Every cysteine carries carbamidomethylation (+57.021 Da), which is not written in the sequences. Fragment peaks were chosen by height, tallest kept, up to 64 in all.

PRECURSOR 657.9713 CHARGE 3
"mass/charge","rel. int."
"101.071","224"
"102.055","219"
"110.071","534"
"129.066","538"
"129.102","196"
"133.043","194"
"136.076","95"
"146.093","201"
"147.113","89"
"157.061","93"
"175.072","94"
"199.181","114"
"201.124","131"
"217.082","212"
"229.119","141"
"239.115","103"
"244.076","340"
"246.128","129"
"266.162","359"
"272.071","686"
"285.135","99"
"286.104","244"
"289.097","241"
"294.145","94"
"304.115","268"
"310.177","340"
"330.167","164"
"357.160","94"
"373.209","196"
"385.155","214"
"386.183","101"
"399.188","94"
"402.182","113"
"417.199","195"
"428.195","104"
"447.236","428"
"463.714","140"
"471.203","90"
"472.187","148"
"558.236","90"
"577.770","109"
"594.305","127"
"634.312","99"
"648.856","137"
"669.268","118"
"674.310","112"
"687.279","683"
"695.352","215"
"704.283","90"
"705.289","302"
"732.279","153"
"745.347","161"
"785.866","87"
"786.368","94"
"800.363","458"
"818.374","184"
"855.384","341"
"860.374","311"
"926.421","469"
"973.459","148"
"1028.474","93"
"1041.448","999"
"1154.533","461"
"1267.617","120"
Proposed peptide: QCLSSELLDACTFHKY (secure)
Calculated monoisotopic mass: 1970.8866 Da | Error: +2.8 ppm | Share of listed intensity explained: 76% | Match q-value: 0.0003 | From protein: Inhibitor of carbonic anhydrase (Inhca, Q9DBD0) | Location: 685-700 | Measured neutral mass: 1970.892 Da | Order not fixed by the main ion series: Q1-C2, S4-E6, K15-Y16
Fragment ions: 310.177 y2; 447.236 y3; 594.305 y4; 695.352 y5; 855.384 y6; 428.195 y6++; 926.421 y7; 463.714 y7++; 1041.448 y8; 1154.533 y9; 577.770 y9++; 1267.617 y10; 634.312 y10++; 785.866 y13++; 289.097 b2; 402.182 b3; 705.289 b6; 818.374 b7; 272.071 b2-NH3; 385.155 b3-NH3; 471.203 b4-H2O; 472.187 b4-NH3; 558.236 b5-H2O; 687.279 b6-H2O; 800.363 b7-H2O; 1028.474 b9-H2O; 101.071 a1; 157.061 int SS-H2O; 175.072 int SS; 201.124 int LS; 217.082 int SE; 229.119 int LD; 266.162 int HK; 285.135 int FH; 286.104 int SSE-H2O; 304.115 int SSE; 330.167 int SEL; 386.183 int TFH; 417.199 int LSSE; 102.055 Imm-E; 110.071 Imm-H; 133.043 Imm-C(cam); 136.076 Imm-Y; 786.368 y13++ iso1

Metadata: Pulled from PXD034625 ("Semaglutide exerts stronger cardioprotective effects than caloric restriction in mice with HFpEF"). The sample comes from Mus musculus. Experimental condition: material: blood plasma. Protein digestion was performed with trypsin. MS/MS fragmentation: HCD.